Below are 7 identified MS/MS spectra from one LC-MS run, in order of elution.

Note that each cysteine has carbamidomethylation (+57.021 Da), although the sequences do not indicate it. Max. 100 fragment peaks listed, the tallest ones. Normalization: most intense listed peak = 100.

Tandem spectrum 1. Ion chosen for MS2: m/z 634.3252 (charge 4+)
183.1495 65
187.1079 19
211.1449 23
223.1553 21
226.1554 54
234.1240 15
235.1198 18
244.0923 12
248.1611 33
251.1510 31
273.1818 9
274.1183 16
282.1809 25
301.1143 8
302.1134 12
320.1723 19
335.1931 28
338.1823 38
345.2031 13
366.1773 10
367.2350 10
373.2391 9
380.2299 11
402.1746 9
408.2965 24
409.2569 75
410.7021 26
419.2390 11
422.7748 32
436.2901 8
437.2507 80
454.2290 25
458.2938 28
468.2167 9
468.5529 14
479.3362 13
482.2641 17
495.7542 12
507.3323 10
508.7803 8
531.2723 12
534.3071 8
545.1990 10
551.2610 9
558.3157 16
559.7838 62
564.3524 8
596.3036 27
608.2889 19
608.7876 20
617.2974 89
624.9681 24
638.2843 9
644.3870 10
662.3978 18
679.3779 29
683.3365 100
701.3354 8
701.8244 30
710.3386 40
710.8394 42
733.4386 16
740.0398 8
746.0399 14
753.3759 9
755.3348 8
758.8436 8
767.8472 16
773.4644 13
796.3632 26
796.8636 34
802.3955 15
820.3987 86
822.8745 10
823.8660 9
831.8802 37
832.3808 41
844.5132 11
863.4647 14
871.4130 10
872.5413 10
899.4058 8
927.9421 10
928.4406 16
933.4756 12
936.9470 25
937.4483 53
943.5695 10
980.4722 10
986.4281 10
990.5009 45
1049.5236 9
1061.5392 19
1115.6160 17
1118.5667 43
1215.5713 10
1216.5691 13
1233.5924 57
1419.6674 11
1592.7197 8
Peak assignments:
mz,ion
248.1611,y2 +TK
335.1931,y3 +S
482.2641,y4 +F
596.3036,y5 +N
683.3365,y6 +S
820.3987,y7 +H
410.7021,y7^2
933.4756,y8 +L
990.5009,y9 +G
495.7542,y9^2
1061.5392,y10 +A
531.2723,y10^2
1118.5667,y11 +G
559.7838,y11^2
1233.5924,y12 +N[Deamidated]
617.2974,y12^2
1419.6674,y13 +W
710.3386,y13^2
767.8472,y14^2 +D
796.3632,y15^2 +G
831.8802,y16^2 +A
936.9470,y18^2 +PI
624.9681,y18^3
1049.5236,y20^2 +PK
187.1079,b2 +VS
437.2507,b4 +LH
534.3071,b5 +P
662.3978,b6 +K
380.2299,b7^2 +P
872.5413,b8 +I
943.5695,b9 +A
1115.6160,b11 +GD
558.3157,b11^2
1215.5713,y12-H2O
1216.5691,y12-NH3
608.2889,y12-H2O^2
608.7876,y12-NH3^2
701.3354,y13-H2O^2
701.8244,y13-NH3^2
758.8436,y14-H2O^2
822.8745,y16-H2O^2
927.9421,y18-H2O^2
928.4406,y18-NH3^2
282.1809,b3-H2O
419.2390,b4-H2O
644.3870,b6-H2O
409.2569,a4
183.1495,int(PI-CO)
211.1449,int(PI)
223.1553,int(LH-CO)
226.1554,int(PK)
235.1198,int(HP)
244.0923,int(AGD)
251.1510,int(LH)
274.1183,int(DW-CO)
301.1143,int(N[Deamidated]GAG)
302.1134,int(DW)
320.1723,int(SLH-H2O)
338.1823,int(SLH)
436.2901,int(PKPI)
454.2290,int(PIAGD)
507.3323,int(PKPIA)
564.3524,int(PKPIAG)
710.8394,y13^2 13C
796.8636,y15^2 13C
832.3808,y16^2 13C
937.4483,y18^2 13C
Call: VSLHPKPIAGDWN[Deamidated]GAGLHSNFSTK (confidence 99%)

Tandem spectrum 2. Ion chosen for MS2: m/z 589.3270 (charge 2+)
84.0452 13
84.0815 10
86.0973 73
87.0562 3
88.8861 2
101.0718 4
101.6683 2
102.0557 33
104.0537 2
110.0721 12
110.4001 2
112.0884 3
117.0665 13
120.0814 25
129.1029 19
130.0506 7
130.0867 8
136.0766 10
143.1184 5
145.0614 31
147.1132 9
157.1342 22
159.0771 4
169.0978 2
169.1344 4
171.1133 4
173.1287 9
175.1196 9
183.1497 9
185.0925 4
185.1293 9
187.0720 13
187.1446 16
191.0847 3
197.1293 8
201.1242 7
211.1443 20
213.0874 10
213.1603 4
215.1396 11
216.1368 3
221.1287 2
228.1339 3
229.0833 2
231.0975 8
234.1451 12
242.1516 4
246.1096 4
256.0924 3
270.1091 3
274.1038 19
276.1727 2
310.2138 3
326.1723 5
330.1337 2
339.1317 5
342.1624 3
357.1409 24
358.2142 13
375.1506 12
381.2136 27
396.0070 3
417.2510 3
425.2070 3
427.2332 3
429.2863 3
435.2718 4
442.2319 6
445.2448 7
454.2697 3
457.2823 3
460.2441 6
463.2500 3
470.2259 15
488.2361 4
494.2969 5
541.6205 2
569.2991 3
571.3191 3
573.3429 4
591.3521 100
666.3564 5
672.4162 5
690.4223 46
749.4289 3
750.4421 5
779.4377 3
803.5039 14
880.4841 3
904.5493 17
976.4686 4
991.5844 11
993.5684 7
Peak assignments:
mz,ion
147.1132,y1 +K
234.1451,y2 +S
381.2136,y3 +F
494.2969,y4 +L
591.3521,y5 +P
690.4223,y6 +V
803.5039,y7 +I
904.5493,y8 +T
145.0614,b2 +SG
274.1038,b3 +E
375.1506,b4 +T
488.2361,b5 +I
129.1029,y1-H2O
130.0867,y1-NH3
216.1368,y2-H2O
573.3429,y5-H2O
256.0924,b3-H2O
357.1409,b4-H2O
470.2259,b5-H2O
569.2991,b6-H2O
779.4377,b8-H2O
117.0665,a2
246.1096,a3
460.2441,a5
159.0771,int(GE-CO)
169.1344,int(VP-CO)
183.1497,int(PL-CO)
187.0720,int(GE)
187.1446,int(TI-CO)
197.1293,int(VP)
211.1443,int(PL)
213.0874,int(ET-H2O)
213.1603,int(IV)
215.1396,int(TI)
231.0975,int(ET)
310.2138,int(IVP)
358.2142,int(PLF)
445.2448,int(PLFS)
457.2823,int(VPLF)
84.0452,immonium E-H2O
84.0815,immonium K-NH3
86.0973,immonium L/I
102.0557,immonium E
120.0814,immonium F
Call: SGETIVPLFSK (confidence 99%)

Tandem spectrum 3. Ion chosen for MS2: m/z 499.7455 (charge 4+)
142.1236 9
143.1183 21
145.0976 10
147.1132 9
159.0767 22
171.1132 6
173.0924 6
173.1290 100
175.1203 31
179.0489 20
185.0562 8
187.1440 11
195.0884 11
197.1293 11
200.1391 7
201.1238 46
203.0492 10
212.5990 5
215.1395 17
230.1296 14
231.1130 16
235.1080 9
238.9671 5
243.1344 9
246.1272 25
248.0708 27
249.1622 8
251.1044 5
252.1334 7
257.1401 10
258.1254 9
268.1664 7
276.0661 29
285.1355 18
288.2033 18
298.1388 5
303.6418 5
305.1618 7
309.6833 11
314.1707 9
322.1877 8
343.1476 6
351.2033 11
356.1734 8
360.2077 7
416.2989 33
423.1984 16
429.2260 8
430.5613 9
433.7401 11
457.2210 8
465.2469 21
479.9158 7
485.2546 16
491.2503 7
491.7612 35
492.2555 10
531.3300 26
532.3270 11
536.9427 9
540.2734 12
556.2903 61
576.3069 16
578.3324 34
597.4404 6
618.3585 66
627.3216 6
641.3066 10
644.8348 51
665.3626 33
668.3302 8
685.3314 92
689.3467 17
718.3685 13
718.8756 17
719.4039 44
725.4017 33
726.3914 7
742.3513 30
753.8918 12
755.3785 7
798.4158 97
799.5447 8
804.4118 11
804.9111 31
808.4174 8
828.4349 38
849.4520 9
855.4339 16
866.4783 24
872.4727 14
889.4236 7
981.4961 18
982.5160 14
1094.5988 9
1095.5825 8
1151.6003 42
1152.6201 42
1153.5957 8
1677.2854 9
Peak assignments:
mz,ion
175.1203,y1 +R
288.2033,y2 +L
416.2989,y3 +K
531.3300,y4 +D
618.3585,y5 +S
309.6833,y5^2
719.4039,y6 +T
360.2077,y6^2
866.4783,y7 +F
433.7401,y7^2
981.4961,y8 +D
491.2503,y8^2
1094.5988,y9 +L
1151.6003,y10 +G
576.3069,y10^2
644.8348,y11^2 +H
718.3685,y12^2 +F
753.8918,y13^2 +A
804.4118,y14^2 +T
276.0661,b2 +N[Deamidated]C
200.1391,y3-NH3^2
351.2033,y6-H2O^2
849.4520,y7-NH3
248.0708,a2
356.1734,int(AFH)
423.1984,int(HGLD)
457.2210,int(TAFH)
718.8756,y12^2 13C
Call: N[Deamidated]CLTAFHGLDFTSDKLR (confidence 90%)

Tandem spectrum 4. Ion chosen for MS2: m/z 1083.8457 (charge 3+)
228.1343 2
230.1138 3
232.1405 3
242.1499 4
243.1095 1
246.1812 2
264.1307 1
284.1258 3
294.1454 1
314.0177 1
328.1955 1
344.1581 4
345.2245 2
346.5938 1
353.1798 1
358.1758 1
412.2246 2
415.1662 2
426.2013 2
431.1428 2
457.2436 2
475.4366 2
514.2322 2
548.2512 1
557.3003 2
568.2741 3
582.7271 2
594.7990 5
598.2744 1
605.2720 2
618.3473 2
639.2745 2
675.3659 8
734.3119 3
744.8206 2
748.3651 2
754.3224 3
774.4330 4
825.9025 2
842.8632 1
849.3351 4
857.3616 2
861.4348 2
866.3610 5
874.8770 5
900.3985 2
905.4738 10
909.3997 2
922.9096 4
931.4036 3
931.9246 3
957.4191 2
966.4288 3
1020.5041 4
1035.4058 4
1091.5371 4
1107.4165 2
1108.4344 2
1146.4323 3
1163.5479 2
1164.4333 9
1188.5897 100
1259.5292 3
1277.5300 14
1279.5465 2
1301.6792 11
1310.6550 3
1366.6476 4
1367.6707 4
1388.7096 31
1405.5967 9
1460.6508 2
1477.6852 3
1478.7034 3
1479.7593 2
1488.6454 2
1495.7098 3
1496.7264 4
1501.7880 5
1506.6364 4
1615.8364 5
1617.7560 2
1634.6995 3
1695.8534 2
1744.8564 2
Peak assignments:
mz,ion
232.1405,y2 +GR
345.2245,y3 +I
618.3473,y5 +CI
675.3659,y6 +G
774.4330,y7 +V
905.4738,y8 +M
1020.5041,y9 +D
1091.5371,y10 +A
1188.5897,y11 +P
594.7990,y11^2
1301.6792,y12 +I
1388.7096,y13 +S
1501.7880,y14 +I
1615.8364,y15 +N
353.1798,b4
605.2720,b6 +HD
734.3119,b7 +E
849.3351,b8 +N[Deamidated]
1035.4058,b10 +GE
1164.4333,b11 +E
582.7271,b11^2
1277.5300,b12 +I
639.2745,b12^2
1405.5967,b13 +Q
1506.6364,b14 +T
1634.6995,b15 +Q
874.8770,b16^2 +N
931.4036,b17^2 +I
328.1955,y3-NH3
1146.4323,b11-H2O
1259.5292,b12-H2O
1488.6454,b14-H2O
744.8206,b14-H2O^2
866.3610,b16-NH3^2
922.9096,b17-NH3^2
966.4288,b18-NH3^2
228.1343,int(NI)
230.1138,int(QT)
242.1499,int(IQ)
243.1095,int(QN)
284.1258,int(PAD)
344.1581,int(TQN)
358.1758,int(QTQ)
415.1662,int(PADM)
431.1428,int(EN[Deamidated]GE)
457.2436,int(TQNI)
514.2322,int(PADMV)
548.2512,int(PPTHD)
Call: GPPTHDEN[Deamidated]GEEIQTQNISIPADMVGCIIGR (confidence 98%)

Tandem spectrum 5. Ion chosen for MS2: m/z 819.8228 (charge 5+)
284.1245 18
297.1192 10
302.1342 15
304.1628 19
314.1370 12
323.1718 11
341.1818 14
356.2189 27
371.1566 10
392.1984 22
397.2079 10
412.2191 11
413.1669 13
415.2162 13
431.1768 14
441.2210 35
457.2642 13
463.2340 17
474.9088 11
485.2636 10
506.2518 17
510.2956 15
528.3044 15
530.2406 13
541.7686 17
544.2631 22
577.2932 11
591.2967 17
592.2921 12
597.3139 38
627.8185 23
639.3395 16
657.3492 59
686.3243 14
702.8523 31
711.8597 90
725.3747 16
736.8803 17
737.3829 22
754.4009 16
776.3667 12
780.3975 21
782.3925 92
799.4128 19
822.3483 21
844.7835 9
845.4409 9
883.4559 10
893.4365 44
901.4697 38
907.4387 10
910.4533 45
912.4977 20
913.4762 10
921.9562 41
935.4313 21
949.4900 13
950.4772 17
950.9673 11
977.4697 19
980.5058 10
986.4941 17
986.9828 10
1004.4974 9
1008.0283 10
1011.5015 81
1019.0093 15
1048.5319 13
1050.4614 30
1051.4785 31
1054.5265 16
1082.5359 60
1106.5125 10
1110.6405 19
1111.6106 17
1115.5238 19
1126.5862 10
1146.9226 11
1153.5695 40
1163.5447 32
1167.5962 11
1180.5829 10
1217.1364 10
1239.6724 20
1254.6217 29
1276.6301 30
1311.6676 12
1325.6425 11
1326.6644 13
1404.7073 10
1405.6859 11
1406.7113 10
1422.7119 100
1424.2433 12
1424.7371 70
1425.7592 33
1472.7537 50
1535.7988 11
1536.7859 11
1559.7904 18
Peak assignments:
mz,ion
304.1628,y2 +ER
441.2210,y3 +H
597.3139,y5 +GV
725.3747,y6 +Q
782.3925,y7 +G
910.4533,y8 +Q
1011.5015,y9 +T
506.2518,y9^2
1082.5359,y10 +A
541.7686,y10^2
1153.5695,y11 +A
577.2932,y11^2
1254.6217,y12 +T
627.8185,y12^2
1325.6425,y13 +A
1422.7119,y14 +P
711.8597,y14^2
474.9088,y14^3
1535.7988,y15 +I
950.4772,y19^2
1019.0093,y20^2 +H
1054.5265,y21^2 +A
1167.5962,y23^2 +LI
1217.1364,y24^2 +V
844.7835,y25^3 +V
949.4900,y28^3 +GQE
356.2189,b3 +IIE
457.2642,b4 +T
528.3044,b5 +A
657.3492,b6 +E
754.4009,b7 +P
901.4697,b8 +F
1048.5319,b9 +F
893.4365,y8-NH3
1404.7073,y14-H2O
1405.6859,y14-NH3
702.8523,y14-H2O^2
510.2956,b5-H2O
639.3395,b6-H2O
883.4559,b8-H2O
284.1245,int(ETA-H2O)
302.1342,int(ETA)
341.1818,int(PATA)
392.1984,int(PFF)
412.2191,int(PATAA)
431.1768,int(ETAE)
463.2340,int(PFFA)
591.2967,int(PFFAQ)
Call: IIETAEPFFAQGQEVVLIAHSYGGIPATAATQGQGVHER selected as M+2 (confidence 98%)

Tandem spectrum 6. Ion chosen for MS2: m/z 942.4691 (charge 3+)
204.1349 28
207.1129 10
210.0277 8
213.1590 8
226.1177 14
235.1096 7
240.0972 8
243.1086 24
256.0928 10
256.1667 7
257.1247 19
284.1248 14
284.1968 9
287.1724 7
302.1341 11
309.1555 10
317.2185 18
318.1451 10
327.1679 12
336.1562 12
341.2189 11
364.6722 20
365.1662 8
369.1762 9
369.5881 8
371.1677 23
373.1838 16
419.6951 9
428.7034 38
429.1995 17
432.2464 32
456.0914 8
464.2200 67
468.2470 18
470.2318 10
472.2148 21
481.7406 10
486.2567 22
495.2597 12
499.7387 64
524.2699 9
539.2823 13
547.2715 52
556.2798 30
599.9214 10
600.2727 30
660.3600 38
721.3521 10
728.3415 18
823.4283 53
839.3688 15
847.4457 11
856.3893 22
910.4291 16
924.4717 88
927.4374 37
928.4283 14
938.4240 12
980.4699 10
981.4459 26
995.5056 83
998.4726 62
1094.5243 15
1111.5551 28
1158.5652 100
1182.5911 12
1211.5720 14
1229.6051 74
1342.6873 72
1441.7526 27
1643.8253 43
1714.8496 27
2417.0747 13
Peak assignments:
mz,ion
204.1349,y2 +GK
317.2185,y3 +L
432.2464,y4 +D
547.2715,y5 +D
660.3600,y6 +I
823.4283,y7 +Y
924.4717,y8 +T
995.5056,y9 +A
1158.5652,y10 +Y
1229.6051,y11 +A
1342.6873,y12 +L
1441.7526,y13 +V
1643.8253,y15 +N[Deamidated]S
1714.8496,y16 +A
243.1086,b2 +NQ
371.1677,b3 +Q
472.2148,b4 +T
600.2727,b6 +GA
728.3415,b7 +Q
856.3893,b8 +Q
927.4374,b9 +A
998.4726,b10 +A
1111.5551,b11 +L
1182.5911,b12 +A
839.3688,b8-NH3
980.4699,b10-H2O
981.4459,b10-NH3
1094.5243,b11-NH3
207.1129,int(AY-CO)
213.1590,int(VL)
235.1096,int(AY)
256.1667,int(AAL)
257.1247,int(QQ)
284.1248,int(N[Deamidated]SV-H2O)
284.1968,int(VLA)
302.1341,int(N[Deamidated]SV)
318.1451,int(YAT-H2O)
336.1562,int(YAT)
Call: NQQTGAQQAALAN[Deamidated]SVLAYATYIDDLGK (confidence 90%)

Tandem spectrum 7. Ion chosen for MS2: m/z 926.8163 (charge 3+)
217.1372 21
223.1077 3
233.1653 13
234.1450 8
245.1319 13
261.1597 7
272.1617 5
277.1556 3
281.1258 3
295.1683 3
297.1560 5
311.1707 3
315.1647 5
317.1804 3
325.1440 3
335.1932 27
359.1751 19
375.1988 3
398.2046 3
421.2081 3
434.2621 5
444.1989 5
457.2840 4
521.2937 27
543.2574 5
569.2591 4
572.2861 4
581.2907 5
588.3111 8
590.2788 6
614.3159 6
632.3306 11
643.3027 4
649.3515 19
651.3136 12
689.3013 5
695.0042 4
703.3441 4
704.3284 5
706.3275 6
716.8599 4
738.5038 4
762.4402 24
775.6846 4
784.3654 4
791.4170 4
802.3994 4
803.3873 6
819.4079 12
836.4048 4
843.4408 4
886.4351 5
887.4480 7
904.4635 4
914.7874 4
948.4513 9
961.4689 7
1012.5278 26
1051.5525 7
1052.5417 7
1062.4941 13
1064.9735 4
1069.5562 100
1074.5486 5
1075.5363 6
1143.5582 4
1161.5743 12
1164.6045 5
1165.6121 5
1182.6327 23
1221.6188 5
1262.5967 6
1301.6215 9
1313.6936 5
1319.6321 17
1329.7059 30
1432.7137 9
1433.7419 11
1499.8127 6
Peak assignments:
mz,ion
234.1450,y2 +SK
335.1932,y3 +T
434.2621,y4 +V
521.2937,y5 +S
649.3515,y6 +Q
762.4402,y7 +L
1012.5278,y9 +SY
1069.5562,y10 +G
1182.6327,y11 +I
1329.7059,y12 +F
1499.8127,y14 +GI
245.1319,b2 +ML
359.1751,b3 +N
317.1804,y3-H2O
632.3306,y6-NH3
1051.5525,y10-H2O
1165.6121,y11-NH3
217.1372,a2
233.1653,int(IF-CO)
261.1597,int(IF)
272.1617,int(TGI)
277.1556,int(YL)
297.1560,int(QSV-H2O)
315.1647,int(QSV)
421.2081,int(IGSY)
Call: MLNP[Oxidation]SYLEGGVTGIFIGSYLQSVTSK selected as M+1 (confidence 90%)

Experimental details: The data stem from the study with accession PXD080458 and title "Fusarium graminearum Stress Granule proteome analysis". Material from Fusarium graminearum was analysed. Sample details: extract: stress granule-enriched fraction. Protease for the digest: trypsin. Instrument | Q Exactive.